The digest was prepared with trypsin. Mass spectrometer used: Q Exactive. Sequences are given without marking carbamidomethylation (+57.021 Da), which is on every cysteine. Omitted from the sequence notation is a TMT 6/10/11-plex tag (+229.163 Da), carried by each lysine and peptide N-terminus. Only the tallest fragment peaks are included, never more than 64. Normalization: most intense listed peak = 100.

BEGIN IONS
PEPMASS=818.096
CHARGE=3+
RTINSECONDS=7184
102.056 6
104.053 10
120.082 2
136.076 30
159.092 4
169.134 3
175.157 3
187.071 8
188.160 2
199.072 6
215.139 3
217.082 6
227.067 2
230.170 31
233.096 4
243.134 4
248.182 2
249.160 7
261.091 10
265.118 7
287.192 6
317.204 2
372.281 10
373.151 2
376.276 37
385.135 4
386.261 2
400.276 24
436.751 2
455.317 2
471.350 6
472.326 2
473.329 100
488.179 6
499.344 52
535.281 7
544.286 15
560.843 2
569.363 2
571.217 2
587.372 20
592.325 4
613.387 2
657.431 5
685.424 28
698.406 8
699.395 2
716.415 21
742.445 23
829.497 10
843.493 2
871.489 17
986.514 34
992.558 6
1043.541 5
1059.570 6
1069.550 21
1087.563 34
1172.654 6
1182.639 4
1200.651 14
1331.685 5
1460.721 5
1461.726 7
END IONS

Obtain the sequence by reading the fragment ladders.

The precursor has m/z 818.096 and charge 3+, which gives a neutral mass of 2451.266 Da.

The y series goes from the C-terminus, and its starting value is water plus a proton (19.018):
y1 376.276: +357.258 = K(+229.16)
y2 473.329: +97.053 = P
y3 587.372: +114.043 = N
y4 716.415: +129.043 = E
y5 829.497: +113.082 = L/I
y6 992.558: +163.061 = Y
Subtracting the last y ion from MH+: 1459.72 = an unread stretch

b ions: N-terminus first, starting mass one proton (1.007):
b1 287.192: +286.185 = G with the terminal +229.16
b2 400.276: +113.084 = L/I
b3 499.344: +99.068 = V
b4 685.424: +186.080 = W
b5 742.445: +57.021 = G
b6 871.489: +129.044 = E
b7 986.514: +115.025 = D
b8 1087.563: +101.049 = T
b9 1200.651: +113.088 = L/I
b10 1331.685: +131.034 = M
b11 1460.721: +129.036 = E

We match the spectrum to GIVWGEDTLMEYLENPK, calculated mass 2451.276 Da. Caveat: nothing in these steps tells L from I.

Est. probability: 99%
Fragment matches:
m/z 102.06: immonium E
m/z 104.05: immonium M
m/z 136.08: immonium Y
m/z 159.09: immonium W
m/z 187.07: internal GE
m/z 199.07: internal DT-H2O
m/z 215.14: internal TL
m/z 217.08: internal DT
m/z 230.17: whole tag
m/z 233.10: internal ME-CO
m/z 243.13: internal LE
m/z 261.09: internal ME
m/z 287.19: b1+
m/z 372.28: a2+
m/z 373.15: internal WGE
m/z 376.28: y1+
m/z 400.28: b2+
m/z 455.32: y2-H2O+
m/z 471.35: a3+
m/z 473.33: y2+
m/z 488.18: internal WGED
m/z 499.34: b3+
m/z 569.36: y3-H2O+
m/z 587.37: y3+
m/z 657.43: a4+
m/z 685.42: b4+
m/z 698.41: y4-H2O+
m/z 699.40: y4-NH3+
m/z 716.42: y4+
m/z 742.45: b5+
m/z 829.50: y5+
m/z 843.49: a6+
m/z 871.49: b6+
m/z 986.51: b7+
m/z 992.56: y6+
m/z 1059.57: a8+
m/z 1069.55: b8-H2O+
m/z 1087.56: b8+
m/z 1172.65: a9+
m/z 1182.64: b9-H2O+
m/z 1200.65: b9+
m/z 1331.69: b10+
m/z 1460.72: b11+
m/z 1461.73: b11+ 13C